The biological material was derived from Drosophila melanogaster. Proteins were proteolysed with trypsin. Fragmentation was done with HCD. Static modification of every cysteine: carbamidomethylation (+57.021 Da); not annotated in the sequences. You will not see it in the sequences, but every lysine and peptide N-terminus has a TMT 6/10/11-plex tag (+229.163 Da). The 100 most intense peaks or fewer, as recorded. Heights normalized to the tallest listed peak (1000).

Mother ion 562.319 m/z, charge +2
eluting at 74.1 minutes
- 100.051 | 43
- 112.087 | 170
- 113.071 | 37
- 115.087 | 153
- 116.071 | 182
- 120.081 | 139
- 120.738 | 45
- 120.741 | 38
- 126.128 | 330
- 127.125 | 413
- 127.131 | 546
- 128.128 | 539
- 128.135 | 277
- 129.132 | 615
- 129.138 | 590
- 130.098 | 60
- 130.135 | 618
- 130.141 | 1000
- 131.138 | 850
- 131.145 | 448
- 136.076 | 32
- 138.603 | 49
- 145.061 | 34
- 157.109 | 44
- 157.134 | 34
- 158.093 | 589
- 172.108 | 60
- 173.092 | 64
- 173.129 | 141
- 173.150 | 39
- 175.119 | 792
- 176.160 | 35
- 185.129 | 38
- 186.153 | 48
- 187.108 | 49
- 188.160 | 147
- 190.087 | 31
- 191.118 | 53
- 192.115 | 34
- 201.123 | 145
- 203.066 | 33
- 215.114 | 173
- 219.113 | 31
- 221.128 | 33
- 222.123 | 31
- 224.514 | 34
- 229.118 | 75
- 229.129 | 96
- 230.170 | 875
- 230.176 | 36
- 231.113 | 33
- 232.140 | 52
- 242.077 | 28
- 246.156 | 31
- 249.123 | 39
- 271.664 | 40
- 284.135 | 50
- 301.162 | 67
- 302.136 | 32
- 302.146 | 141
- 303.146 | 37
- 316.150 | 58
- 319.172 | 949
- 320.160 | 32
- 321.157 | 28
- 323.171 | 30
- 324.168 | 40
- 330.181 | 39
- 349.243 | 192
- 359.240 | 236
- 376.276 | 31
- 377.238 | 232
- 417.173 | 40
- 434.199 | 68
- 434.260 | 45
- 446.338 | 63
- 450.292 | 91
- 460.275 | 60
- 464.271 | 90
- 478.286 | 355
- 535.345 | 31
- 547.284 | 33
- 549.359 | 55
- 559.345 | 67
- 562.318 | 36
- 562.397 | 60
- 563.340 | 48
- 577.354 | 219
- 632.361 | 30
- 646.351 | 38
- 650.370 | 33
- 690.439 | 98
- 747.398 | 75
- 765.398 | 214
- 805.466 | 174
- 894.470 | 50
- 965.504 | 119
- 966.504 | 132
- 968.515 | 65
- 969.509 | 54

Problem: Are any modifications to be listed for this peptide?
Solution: No, none.

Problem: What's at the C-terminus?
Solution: Arginine [R].

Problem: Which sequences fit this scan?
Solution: FTVLDSGR (near certain)

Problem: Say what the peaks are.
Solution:
imm R-NH3: 112.087
imm F: 120.081
tag reporter: 126.128
tag reporter: 127.125
tag reporter: 127.131
tag reporter: 128.128
tag reporter: 128.135
tag reporter: 129.132
tag reporter: 129.138
tag reporter: 130.135
tag reporter: 130.141
tag reporter: 131.138
tag reporter: 131.145
internal SG: 145.061
y1-H2O: 157.109
y1-NH3: 158.093
internal TV-CO: 173.129
y1: 175.119
internal TV: 201.123
internal DS: 203.066
y2-NH3: 215.114
internal LD: 229.118
whole tag: 230.170
y2: 232.140
y3-H2O: 301.162
y3-NH3: 302.146
y3-NH3 13C: 303.146
internal LDS: 316.150
y3: 319.172
a1: 349.243
b1: 377.238
y4-NH3: 417.173
y4: 434.199
a2: 450.292
b2-H2O: 460.275
b2: 478.286
y5: 547.284
a3: 549.359
b3-H2O: 559.345
parent(2+): 562.318
b3: 577.354
y6: 646.351
b4: 690.439
y7: 747.398
b5: 805.466